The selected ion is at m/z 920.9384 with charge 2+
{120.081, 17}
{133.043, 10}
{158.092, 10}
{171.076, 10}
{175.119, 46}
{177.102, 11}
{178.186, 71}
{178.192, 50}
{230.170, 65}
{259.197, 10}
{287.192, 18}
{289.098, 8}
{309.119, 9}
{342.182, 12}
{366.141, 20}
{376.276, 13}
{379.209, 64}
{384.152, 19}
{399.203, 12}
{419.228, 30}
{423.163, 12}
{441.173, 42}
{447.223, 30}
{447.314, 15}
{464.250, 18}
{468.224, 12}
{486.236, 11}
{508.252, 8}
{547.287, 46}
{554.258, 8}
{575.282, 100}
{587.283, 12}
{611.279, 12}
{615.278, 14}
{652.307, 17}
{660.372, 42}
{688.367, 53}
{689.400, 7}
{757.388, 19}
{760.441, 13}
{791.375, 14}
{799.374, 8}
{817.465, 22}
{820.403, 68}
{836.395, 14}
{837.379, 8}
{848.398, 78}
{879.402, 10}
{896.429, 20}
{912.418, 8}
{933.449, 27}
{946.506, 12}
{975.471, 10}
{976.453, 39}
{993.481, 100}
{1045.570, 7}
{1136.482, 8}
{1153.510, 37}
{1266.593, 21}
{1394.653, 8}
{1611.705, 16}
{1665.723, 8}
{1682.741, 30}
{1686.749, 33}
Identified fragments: immonium F (120.081); immonium C(cam) (133.043); y1-NH3 (158.092); y1 (175.119); whole tag (230.170); a1 (259.197); b1 (287.192); int(C[+57.0215]Q) (289.098); int(PPF) (342.182); y3 (379.209); int(PPFG) (399.203); a2 (419.228); b2 (447.223); int(LC[+57.0215]PP) (468.224); int(PPFGS) (486.236); y4 (508.252); a3 (547.287); b3 (575.282); int(PPFGSE) (615.278); y6 (652.307); a4 (660.372); b4 (688.367); y7 (799.374); a5 (820.403); b5 (848.398); y8-NH3 (879.402); y8 (896.429); parent-NH3^2 (912.418); y9-H2O (975.471); y9-NH3 (976.453); y9 (993.481); y10-NH3 (1136.482); y10 (1153.510); y11 (1266.593); y12 (1394.653)
Assignment: [+229.1629]-GC[+57.0215]QLC[+57.0215]PPFGSEGFR (prob. 0.99)
Modifications: a TMT 6/10/11-plex tag on the N-terminus, carbamidomethylation on C2 and carbamidomethylation on C5 | Molecular formula: C77[13C]4H122N21[15N]O23S2 | Calculated monoisotopic mass: 1839.8599 Da | Precursor mass error: +1.3 ppm | Explained intensity: 66% | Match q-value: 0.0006 | From protein: Latent-transforming growth factor beta-binding protein 4 (LTBP4, Q8N2S1) | Taxon: Homo sapiens

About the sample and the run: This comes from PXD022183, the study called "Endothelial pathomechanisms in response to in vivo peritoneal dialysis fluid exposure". The sample was prepared from Homo sapiens. Peptides were generated by digestion with trypsin. The fragmentation method was HCD, and the measurements were made on Q Exactive.